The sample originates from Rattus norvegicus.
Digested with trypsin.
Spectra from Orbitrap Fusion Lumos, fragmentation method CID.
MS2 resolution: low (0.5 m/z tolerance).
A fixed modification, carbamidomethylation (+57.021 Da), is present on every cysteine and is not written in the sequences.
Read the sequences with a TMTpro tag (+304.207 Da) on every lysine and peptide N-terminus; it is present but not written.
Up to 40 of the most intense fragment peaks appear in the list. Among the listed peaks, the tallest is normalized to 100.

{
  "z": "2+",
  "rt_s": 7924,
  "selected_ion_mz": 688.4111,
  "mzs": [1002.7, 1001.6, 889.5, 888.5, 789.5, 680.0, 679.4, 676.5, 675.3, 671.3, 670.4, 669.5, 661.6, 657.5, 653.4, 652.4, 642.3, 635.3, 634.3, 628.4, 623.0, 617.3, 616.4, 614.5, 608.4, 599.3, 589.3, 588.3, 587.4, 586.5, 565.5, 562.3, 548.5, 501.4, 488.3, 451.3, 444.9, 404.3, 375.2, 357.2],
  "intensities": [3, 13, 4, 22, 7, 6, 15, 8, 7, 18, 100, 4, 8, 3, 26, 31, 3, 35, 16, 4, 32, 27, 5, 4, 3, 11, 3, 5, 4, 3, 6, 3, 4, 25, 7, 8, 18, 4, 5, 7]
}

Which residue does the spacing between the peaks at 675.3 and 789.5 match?
The gap is 114.2, which matches asparagine (N), residue mass 114.0.

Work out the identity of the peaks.
375.2 (y3 +QDL) | 488.3 (y4 +L) | 587.4 (y5 +V) | 404.3 (b1 +V) | 562.3 (b3 +SA) | 675.3 (b4 +L) | 789.5 (b5 +N) | 888.5 (b6 +V) | 1001.6 (b7 +L) | 357.2 (y3-H2O) | 657.5 (b4-H2O) | 679.4 (p-H2O++) | 889.5 (b6 isotope) | 1002.7 (b7 isotope)

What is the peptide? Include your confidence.
1. VSALNVLQDL [0.99]

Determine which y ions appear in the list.
y3, y4 and y5.